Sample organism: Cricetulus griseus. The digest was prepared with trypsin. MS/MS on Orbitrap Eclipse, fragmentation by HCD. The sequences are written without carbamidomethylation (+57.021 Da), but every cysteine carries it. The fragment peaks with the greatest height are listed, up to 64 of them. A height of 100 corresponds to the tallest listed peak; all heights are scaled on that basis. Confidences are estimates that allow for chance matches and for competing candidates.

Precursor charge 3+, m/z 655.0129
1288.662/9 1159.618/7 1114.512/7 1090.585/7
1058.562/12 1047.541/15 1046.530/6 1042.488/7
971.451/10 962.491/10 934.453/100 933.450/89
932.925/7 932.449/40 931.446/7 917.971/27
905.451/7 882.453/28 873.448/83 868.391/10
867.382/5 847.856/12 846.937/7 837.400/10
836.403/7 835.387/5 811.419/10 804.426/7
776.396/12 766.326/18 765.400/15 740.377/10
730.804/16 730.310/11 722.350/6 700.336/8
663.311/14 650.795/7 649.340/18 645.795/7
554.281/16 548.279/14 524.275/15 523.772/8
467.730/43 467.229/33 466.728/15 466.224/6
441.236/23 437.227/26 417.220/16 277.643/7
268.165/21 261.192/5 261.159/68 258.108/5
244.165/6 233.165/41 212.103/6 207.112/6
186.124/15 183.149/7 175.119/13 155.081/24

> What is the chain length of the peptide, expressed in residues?
17 residues long.

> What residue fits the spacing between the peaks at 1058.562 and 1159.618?
The residue mass of threonine (T) is 101.048, which matches the gap of 101.056.

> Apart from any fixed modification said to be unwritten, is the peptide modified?
No, none.

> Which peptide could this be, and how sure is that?
KAAYLQETGKPLDEMLR
Assignment confidence: 99%

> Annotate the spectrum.
175.12 = y1 | 548.28 = y4 | 663.31 = y5 | 776.40 = y6 | 873.45 = y7 | 437.23 = y7++ | 1058.56 = y9 | 1159.62 = y10 | 1288.66 = y11 | 765.40 = y13++ | 846.94 = y14++ | 882.45 = y15++ | 917.97 = y16++ | 804.43 = b7 | 962.49 = b9 | 1090.59 = b10 | 649.34 = parent-NH3+++

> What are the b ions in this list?
b7, b9 and b10.

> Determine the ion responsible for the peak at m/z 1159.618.
m/z 1159.618 is due to y10, that is, the last 10 residues (TGKPLDEMLR), charge 1+.